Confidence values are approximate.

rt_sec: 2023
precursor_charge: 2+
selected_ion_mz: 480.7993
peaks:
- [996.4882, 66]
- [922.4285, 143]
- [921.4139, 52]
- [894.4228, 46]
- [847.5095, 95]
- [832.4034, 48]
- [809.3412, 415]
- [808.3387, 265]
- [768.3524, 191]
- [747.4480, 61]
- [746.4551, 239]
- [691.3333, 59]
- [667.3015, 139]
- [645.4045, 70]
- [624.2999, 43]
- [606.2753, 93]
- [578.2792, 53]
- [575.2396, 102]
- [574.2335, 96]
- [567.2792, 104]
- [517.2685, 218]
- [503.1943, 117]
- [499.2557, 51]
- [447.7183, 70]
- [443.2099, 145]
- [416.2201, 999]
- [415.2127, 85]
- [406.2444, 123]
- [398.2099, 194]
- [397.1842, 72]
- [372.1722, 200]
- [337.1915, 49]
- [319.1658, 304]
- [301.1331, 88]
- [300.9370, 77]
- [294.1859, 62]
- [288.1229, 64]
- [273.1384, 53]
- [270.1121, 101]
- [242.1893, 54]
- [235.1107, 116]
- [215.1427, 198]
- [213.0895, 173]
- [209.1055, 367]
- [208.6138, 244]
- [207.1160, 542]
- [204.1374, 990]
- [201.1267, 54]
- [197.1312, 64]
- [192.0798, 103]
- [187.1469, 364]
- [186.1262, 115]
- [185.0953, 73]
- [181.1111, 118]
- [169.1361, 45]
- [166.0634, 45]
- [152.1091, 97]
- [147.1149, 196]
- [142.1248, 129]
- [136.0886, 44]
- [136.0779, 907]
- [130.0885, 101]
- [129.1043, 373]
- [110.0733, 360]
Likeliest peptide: LTTSQALVK, 50%
Observed mass: 959.584 Da
Identified fragments:
  147.1149 y1
  645.4045 y6
  746.4551 y7
  215.1427 b2
  130.0885 y1-NH3
  197.1312 b2-H2O
  187.1469 a2

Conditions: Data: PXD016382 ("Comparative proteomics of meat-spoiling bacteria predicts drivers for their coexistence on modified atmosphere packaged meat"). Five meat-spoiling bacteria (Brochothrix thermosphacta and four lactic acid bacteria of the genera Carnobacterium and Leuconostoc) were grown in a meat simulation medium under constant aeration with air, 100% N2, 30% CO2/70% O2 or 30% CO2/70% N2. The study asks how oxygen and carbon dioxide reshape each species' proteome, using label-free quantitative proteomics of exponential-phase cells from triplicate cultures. The sample: material: bacterial cells; medium: meat simulation medium; time: exponential growth phase. The protein sample was treated with trypsin for digestion. The fragmentation method was HCD, and the measurements were made on Q Exactive HF-X.